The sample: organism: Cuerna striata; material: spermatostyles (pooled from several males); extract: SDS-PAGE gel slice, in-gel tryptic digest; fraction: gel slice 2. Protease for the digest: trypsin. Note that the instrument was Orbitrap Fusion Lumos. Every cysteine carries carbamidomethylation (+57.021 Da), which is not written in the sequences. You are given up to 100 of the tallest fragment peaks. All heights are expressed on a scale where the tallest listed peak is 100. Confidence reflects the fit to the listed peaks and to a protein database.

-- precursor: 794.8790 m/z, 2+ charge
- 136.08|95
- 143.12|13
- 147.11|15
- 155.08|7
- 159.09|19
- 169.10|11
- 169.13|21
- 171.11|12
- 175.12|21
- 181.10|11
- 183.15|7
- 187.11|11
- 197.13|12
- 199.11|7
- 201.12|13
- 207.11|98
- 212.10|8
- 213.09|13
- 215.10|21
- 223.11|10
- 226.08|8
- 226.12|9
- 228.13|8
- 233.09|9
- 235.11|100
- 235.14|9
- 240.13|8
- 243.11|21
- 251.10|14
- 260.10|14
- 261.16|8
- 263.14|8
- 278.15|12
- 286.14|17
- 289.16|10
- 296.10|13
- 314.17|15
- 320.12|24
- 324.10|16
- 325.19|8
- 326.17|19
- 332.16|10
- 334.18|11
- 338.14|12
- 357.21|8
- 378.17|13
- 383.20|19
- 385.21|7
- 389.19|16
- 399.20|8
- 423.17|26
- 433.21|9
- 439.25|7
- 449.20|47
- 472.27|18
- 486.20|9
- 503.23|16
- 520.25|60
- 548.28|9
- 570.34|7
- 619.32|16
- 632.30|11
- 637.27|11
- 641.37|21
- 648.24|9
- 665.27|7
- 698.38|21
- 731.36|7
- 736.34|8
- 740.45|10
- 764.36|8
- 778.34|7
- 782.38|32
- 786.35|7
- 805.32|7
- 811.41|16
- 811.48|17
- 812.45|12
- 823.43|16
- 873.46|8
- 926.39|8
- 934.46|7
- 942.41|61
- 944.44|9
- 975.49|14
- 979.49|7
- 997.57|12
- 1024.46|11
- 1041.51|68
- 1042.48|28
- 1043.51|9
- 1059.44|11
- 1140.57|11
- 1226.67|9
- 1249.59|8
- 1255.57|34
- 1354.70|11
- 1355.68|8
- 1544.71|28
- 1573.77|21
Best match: YAVDVVCYVNQMK 99%
Modified residues: only the fixed ones
Chemical formula: C70H109N17O21S2
Calculated monoisotopic mass: 1587.7425 Da
Error: +0.6 ppm
Intensity explained: 41%
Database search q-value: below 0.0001
Protein: Aminopeptidase P N-terminal domain-containing protein (g.21671, A0A1B6GG78)
Protein positions: 120-132
Precursor neutral mass: 1587.743 Da
Stretches of unproven order: Y1-A2, N10-Q11
Explained peaks: y1 +K at 147.11, y2 +M at 278.15, y4 +NQ at 520.25, y5 +V at 619.32, y6 +Y at 782.38, y7 +C at 942.41, y9 +VV at 1140.57, y10 +D at 1255.57, b2 +YA at 235.11, b3 +V at 334.18, b4 +D at 449.20, b5 +V at 548.28, y3-NH3 at 389.19, y4-NH3 at 503.23, y8-NH3 at 1024.46, a2 at 207.11, int AVD at 286.14, int VDV at 314.17, int AVDV at 385.21, int VCY at 423.17, immonium Y at 136.08